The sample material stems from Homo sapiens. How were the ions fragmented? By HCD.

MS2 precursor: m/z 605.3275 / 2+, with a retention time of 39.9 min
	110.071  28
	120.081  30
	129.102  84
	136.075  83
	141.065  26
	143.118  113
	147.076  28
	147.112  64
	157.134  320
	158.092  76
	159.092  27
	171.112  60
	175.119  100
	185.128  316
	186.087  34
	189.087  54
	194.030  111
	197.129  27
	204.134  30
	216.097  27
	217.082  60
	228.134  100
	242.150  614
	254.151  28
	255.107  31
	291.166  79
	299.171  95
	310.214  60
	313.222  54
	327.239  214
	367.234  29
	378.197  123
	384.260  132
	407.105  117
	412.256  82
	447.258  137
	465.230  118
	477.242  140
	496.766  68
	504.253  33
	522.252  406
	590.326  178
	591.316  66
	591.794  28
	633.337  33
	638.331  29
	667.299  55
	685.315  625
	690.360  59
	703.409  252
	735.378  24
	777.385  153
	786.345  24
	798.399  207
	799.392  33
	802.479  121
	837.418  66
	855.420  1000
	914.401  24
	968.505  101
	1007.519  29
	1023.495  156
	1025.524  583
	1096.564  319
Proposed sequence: IAGLGLYGSSSGK
Estimated probability: 99%
Not ruled out: none close
Modifications: none; Formula: C53H88N14O18; Theoretical neutral mass: 1208.6401 Da; Cleavages seen: 12 of 12; Protein: BTB/POZ domain-containing protein 6 (BTBD6, Q96KE9); Taxon: Homo sapiens; Residues the ladder does not order: none
Peak assignments:
ion	m/z
y_9+	855.420
y_7+	685.315
b_3+	242.150
y_11+	1025.524
y_6+	522.252
a_2+	157.134
y_12+	1096.564
b_2+	185.128
y_8+	798.399
internal LGLY	447.258
a_5+	384.260
y_4+	378.197
y_5+	465.230
internal GL-CO	143.118
y_10+	968.505
internal GLG	228.134
internal AGLG	299.171
y_1-H2O+	129.102
imm Y	136.075
b_5+	412.256
y_3+	291.166
y_9-H2O+	837.418
y_1+	147.112
internal GL	171.112
y_7-H2O+	667.299
y_2+	204.134
y_11-H2O+	1007.519